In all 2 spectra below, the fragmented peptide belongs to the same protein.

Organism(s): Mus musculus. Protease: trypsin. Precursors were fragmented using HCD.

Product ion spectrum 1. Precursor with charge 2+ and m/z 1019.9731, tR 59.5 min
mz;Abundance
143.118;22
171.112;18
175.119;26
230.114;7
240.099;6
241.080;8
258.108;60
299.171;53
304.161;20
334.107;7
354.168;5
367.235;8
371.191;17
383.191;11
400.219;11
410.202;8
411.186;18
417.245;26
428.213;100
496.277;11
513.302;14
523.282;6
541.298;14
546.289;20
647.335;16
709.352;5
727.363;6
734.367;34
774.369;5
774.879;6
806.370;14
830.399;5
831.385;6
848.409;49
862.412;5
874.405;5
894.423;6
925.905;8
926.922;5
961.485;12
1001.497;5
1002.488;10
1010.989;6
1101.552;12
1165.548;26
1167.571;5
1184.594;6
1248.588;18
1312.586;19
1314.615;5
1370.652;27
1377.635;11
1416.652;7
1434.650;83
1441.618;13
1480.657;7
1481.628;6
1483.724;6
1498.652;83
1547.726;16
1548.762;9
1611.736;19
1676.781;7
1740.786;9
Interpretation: GIQEIGEM(+15.99)M(+15.99)GLNSTELER
Certainty: 99%
Interpreted peaks: a2 = 143.118; b2 = 171.112; y1 = 175.119; internal QE-CO = 230.114; internal QE-H2O = 240.099; internal QE = 258.108; b3 = 299.171; y2 = 304.161; internal GEM(+15.99) = 334.107; internal IQE = 371.191; y3-NH3 = 400.219; b4-H2O = 410.202; b4-NH3 = 411.186; y3 = 417.245; b4 = 428.213; a5 = 513.302; b5-H2O = 523.282; b5 = 541.298; y4 = 546.289; y5 = 647.335; b7-H2O = 709.352; b7 = 727.363; y6 = 734.367; y14-CH4SO 2+ = 774.369; y14 2+ = 806.370; y7-H2O = 830.399; y7-NH3 = 831.385; y7 = 848.409; b8 = 874.405; y16-H2O 2+ = 925.905; y8 = 961.485; y9-NH3 = 1001.497; y10-CH4SO = 1101.552; y10 = 1165.548; y11-CH4SO = 1248.588; y11 = 1312.586; y12-CH4SO = 1377.635; y13-CH4SO = 1434.650; y12 = 1441.618; y13-NH3 = 1481.628; y13 = 1498.652; y14-CH4SO = 1547.726; y14 = 1611.736; y15-CH4SO = 1676.781; y15 = 1740.786

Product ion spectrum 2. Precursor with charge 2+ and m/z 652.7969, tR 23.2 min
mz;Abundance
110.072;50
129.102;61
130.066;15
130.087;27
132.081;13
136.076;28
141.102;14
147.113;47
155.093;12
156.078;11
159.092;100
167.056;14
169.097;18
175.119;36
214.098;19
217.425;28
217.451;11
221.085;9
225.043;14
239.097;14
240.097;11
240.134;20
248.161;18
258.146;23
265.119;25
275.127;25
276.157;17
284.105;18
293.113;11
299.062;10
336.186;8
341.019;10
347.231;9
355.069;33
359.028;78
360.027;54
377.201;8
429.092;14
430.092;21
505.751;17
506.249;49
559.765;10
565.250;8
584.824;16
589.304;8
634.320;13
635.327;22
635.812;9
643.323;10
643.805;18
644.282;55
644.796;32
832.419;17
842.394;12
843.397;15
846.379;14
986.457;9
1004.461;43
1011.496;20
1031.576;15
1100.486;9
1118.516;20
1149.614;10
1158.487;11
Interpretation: WNGDDREGVEK
Certainty: 99%
Interpreted peaks: y1-H2O = 129.102; y1-NH3 = 130.087; y1 = 147.113; immonium W = 159.092; y2-H2O = 258.146; y2 = 276.157; b2-NH3 = 284.105; y10 2+ = 559.765; precursor-NH3 2+ = 644.282; y7 = 832.419; y9-H2O = 986.457; y9 = 1004.461; y10 = 1118.516; b10 = 1158.487

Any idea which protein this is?
Unconventional myosin-Ia (Myo1a, O88329).

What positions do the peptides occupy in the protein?
GIQEIGEMMGLNSTELER (298-315), WNGDDREGVEK (649-659).

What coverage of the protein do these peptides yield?
Of 1043 residues, they cover 29 (3%).